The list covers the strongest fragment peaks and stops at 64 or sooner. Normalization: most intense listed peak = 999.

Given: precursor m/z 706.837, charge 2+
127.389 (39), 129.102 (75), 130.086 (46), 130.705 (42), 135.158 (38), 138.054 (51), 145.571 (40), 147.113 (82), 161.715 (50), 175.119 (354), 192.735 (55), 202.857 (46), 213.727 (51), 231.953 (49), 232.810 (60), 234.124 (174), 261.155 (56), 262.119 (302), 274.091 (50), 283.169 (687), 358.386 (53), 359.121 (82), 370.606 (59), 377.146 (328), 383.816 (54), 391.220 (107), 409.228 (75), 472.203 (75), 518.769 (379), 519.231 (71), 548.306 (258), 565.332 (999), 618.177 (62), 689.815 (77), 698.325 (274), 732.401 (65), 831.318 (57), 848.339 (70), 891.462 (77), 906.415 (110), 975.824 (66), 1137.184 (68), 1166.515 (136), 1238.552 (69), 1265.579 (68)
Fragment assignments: 175.119 [y1] | 234.124 [a2] | 262.119 [b2] | 359.121 [internal NED] | 377.146 [b3] | 391.220 [internal PHR] | 472.203 [internal DINE] | 518.769 [y8++] | 548.306 [y4-NH3] | 565.332 [y4] | 698.325 [precursor-NH3++] | 831.318 [b7-NH3] | 848.339 [b7] | 906.415 [y7-NH3] | 1238.552 [b10]
Candidate sequences:
1. NFDINEDPHRR: high, 90%
Mods: none
Intensity explained: 60%
Cleavages seen: 4 of 10
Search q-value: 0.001
From protein: Galactose-1-phosphate uridylyltransferase (Fjoh_1113, A5FKW9)
Measured neutral mass: 1411.659 Da
Order not fixed by the main ion series: N1-F2, I4-D7, P8-R10

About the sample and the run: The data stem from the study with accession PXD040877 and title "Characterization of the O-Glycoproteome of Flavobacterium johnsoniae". Sampled organism(s): Flavobacterium johnsoniae UW101. Conditions of this sample: strain: UW101; extract: SDS-PAGE gel bands, trypsin digest. For digestion, trypsin was used. Spectra were acquired on Orbitrap Fusion Lumos.